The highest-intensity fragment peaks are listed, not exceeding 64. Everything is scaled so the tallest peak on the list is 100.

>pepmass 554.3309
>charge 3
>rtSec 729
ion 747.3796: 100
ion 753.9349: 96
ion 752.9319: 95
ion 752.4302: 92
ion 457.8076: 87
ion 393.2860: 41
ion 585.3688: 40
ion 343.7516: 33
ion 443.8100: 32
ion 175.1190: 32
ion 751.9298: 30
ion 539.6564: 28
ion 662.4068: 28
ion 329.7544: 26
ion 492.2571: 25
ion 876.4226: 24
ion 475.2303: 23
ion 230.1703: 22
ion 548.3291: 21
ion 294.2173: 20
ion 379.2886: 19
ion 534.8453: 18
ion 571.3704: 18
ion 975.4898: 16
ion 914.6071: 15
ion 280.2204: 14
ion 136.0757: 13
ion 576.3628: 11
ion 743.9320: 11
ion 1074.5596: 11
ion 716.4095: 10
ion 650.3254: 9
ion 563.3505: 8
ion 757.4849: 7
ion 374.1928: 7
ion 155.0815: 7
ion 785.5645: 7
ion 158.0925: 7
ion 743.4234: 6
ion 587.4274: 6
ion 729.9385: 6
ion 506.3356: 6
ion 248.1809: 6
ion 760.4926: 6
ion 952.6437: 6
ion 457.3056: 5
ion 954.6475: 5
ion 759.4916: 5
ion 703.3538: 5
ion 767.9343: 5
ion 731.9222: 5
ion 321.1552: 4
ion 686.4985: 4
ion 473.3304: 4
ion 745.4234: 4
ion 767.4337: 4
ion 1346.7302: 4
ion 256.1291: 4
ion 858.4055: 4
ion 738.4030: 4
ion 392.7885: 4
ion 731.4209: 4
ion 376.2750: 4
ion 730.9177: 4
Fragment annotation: y1 = 175.1190 | y4 = 492.2571 | y6 = 650.3254 | y7 = 747.3796 | y7 2+ = 374.1928 | y8 = 876.4226 | y9 = 975.4898 | y10 = 1074.5596 | b1 = 587.4274 | b1 2+ = 294.2173 | b2 = 686.4985 | b2 2+ = 343.7516 | b3 = 785.5645 | b3 2+ = 393.2860 | b4 = 914.6071 | b4 2+ = 457.8076 | b5 2+ = 506.3356 | b6 2+ = 534.8453 | b7 2+ = 585.3688 | b9 2+ = 662.4068 | b10 2+ = 743.9320 | y1-NH3 = 158.0925 | y2-NH3 = 321.1552 | y4-NH3 = 475.2303 | y8-H2O = 858.4055 | b7-H2O 2+ = 576.3628 | precursor-H2O 3+ = 548.3291 | PG internal = 155.0815 | PGT internal = 256.1291 | immonium Y = 136.0757 | intact tag = 230.1703
Best hit: (+229.16)-K(+229.16)VVEPGTPGYR (99%)
Elemental formula: C70[13C]8H127N17[15N]2O20 | Calculated mass: 1659.9714 Da | Matched intensity: 53% | Bonds covered: 9 of 10 | Precursor neutral mass: 1659.971 Da | Residues whose order the peaks leave open: P8-G9

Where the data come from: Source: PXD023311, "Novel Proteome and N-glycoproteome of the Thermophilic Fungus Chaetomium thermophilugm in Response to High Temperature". In terms of species, the sample is from Thermochaetoides thermophila. Recorded for this sample: strain: CGMCC 3.17990; material: mycelium; medium: CCM medium; time: 3 days growth; temperature: 30, 50 and 55 °C mixed in one TMT set; fraction: 15. The proteins were cleaved with trypsin. Run on Q Exactive Plus, fragmented with HCD.